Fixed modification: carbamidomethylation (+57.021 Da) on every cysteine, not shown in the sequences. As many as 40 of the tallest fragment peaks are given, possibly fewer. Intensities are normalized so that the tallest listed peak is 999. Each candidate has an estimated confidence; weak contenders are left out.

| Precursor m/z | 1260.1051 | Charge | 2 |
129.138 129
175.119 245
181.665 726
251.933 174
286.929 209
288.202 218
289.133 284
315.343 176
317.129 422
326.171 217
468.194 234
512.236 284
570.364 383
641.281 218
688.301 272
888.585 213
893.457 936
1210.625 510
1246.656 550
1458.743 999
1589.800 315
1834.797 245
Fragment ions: {"175.119": "y1", "288.202": "y2", "317.129": "internal CGV", "688.301": "b6", "1246.656": "y12", "1458.743": "y14", "1589.800": "y15"}
Proposed sequence: ELECGVLEMPDGTLEASTLGEIR
ID confidence: 90%
Modifications: only the fixed ones; Error: +1.0 ppm; Explained intensity: 38%; Species: Mycobacterium tuberculosis; Precursor neutral mass: 2518.196 Da

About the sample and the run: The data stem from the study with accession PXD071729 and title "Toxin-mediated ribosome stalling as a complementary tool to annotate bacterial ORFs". Species of origin: Mycobacterium tuberculosis H37Rv. Digestion: trypsin. Spectrometer: Orbitrap Eclipse.